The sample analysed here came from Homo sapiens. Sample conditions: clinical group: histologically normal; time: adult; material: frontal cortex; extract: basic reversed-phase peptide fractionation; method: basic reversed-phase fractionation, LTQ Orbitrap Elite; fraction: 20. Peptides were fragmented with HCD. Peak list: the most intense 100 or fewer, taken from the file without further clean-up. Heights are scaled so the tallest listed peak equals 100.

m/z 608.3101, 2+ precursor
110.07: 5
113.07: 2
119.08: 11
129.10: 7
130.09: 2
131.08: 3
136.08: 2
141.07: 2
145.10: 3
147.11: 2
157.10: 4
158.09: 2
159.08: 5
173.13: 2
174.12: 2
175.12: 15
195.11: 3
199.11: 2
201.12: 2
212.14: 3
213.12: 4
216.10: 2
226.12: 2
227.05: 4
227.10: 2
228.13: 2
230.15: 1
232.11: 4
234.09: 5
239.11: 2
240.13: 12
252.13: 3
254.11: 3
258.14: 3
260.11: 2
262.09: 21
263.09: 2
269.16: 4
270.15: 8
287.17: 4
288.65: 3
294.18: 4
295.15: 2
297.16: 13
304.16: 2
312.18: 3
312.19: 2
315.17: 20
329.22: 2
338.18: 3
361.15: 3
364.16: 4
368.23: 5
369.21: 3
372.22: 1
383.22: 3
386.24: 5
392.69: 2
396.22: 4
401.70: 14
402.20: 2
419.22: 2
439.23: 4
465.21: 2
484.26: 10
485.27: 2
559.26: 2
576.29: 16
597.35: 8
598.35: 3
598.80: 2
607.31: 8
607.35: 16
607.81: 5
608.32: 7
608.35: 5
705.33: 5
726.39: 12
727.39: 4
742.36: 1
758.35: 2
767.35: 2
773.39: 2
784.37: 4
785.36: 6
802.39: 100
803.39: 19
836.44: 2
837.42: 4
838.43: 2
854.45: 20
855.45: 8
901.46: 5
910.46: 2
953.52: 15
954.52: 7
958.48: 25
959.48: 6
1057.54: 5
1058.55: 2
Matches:
1. GTVGVPEHTYR	99%
Mods: none
Elemental formula: C53H82N16O17
Theoretical neutral mass: 1214.6044 Da
Precursor error: +1.0 ppm
Explained intensity: 55%
Bond coverage: 9 of 10
Taxon: Homo sapiens
Observed mass: 1214.606 Da
Order taken from the database: G1-T2
Fragment matches:
- 175.12: y1
- 338.18: y2
- 439.23: y3
- 576.29: y4
- 705.33: y5
- 802.39: y6
- 401.70: y6²⁺
- 901.46: y7
- 958.48: y8
- 1057.54: y9
- 159.08: b2
- 258.14: b3
- 315.17: b4
- 158.09: y1-NH3
- 559.26: y4-NH3
- 784.37: y6-H2O
- 785.36: y6-NH3
- 392.69: y6-H2O²⁺
- 141.07: b2-H2O
- 240.13: b3-H2O
- 297.16: b4-H2O
- 396.22: b5-H2O
- 131.08: a2
- 230.15: a3
- 287.17: a4
- 129.10: internal VG-CO
- 157.10: internal VG
- 173.13: internal TV-CO
- 199.11: internal PE-CO
- 201.12: internal TV
- 227.10: internal PE
- 239.11: internal HT
- 364.16: internal PEH
- 465.21: internal PEHT
- 110.07: H immonium
- 136.08: Y immonium
- 402.20: y6²⁺ iso1
- 803.39: y6 iso1
- 959.48: y8 iso1
- 1058.55: y9 iso1